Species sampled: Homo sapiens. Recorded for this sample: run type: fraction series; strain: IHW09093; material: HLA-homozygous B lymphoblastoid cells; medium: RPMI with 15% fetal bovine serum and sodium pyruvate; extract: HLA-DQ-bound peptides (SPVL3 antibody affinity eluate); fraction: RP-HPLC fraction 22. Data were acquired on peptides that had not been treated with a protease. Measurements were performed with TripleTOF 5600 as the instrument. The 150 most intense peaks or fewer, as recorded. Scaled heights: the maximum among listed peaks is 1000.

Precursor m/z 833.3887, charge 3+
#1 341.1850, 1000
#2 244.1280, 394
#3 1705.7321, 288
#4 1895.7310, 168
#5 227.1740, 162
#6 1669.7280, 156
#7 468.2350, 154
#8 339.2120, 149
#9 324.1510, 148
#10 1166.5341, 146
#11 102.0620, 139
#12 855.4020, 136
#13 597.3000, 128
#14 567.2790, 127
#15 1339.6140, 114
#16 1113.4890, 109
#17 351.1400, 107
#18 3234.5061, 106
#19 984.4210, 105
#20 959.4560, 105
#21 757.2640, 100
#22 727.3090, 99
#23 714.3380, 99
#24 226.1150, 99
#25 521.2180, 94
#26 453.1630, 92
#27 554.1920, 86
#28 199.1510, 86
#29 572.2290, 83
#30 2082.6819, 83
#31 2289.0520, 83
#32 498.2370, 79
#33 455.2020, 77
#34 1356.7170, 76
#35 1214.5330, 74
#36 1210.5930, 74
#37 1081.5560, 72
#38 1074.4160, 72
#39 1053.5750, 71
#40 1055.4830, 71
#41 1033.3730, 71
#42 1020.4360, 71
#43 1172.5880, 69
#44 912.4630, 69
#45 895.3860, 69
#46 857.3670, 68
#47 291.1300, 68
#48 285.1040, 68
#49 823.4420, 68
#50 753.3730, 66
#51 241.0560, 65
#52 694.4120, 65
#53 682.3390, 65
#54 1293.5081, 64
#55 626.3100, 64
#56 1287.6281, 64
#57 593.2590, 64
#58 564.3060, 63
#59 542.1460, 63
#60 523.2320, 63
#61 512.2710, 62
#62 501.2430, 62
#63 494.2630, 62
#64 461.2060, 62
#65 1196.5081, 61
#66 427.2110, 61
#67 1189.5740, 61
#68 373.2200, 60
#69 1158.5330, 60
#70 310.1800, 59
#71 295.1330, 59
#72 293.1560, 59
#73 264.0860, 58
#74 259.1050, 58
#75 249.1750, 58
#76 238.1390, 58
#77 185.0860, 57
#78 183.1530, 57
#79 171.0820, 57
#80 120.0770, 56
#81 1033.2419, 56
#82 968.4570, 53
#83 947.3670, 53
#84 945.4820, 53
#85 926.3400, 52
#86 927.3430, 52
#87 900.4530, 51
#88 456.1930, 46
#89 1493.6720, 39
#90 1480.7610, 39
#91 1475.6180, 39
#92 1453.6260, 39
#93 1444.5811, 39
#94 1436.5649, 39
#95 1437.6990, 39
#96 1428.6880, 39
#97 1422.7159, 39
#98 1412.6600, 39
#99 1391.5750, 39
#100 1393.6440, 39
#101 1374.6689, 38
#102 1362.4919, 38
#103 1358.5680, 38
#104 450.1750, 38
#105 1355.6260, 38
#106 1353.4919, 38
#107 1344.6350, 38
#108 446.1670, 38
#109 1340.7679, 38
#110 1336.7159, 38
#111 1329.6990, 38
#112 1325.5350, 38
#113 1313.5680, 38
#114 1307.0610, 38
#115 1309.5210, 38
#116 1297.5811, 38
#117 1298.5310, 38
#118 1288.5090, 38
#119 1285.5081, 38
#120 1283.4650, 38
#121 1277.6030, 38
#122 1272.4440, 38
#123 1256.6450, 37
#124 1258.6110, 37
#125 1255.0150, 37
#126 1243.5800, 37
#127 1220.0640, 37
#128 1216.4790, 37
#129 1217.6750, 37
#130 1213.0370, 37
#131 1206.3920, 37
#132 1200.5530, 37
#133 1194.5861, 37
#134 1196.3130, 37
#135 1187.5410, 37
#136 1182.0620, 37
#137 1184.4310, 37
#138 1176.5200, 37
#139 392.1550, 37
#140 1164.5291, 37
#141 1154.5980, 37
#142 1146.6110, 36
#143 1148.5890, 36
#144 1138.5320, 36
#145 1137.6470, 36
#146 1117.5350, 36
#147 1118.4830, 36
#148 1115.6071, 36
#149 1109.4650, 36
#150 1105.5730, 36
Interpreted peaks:
| m/z | ion |
|---|---|
| 244.1280 | y(2) |
| 341.1850 | y(3) |
| 567.2790 | y(5) |
| 714.3380 | y(6) |
| 227.1740 | b(2) |
| 694.4120 | b(6) |
| 823.4420 | b(7) |
| 1081.5560 | b(9) |
| 1210.5930 | b(10) |
| 1339.6140 | b(11) |
| 226.1150 | y(2)-H2O |
| 324.1510 | y(3)-NH3 |
| 1422.7159 | b(12)-H2O |
Ranking:
1) IIPIQEEEEEETETNFPEPPQ, probability 0.99
Modifications: none
Molecular formula: C109H164N24O43
Precursor error: +2.3 ppm
Intensity explained: 23%
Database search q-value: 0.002
Order not fixed by the main ion series: P3-E6, T12-N15, P17-E18, P20-Q21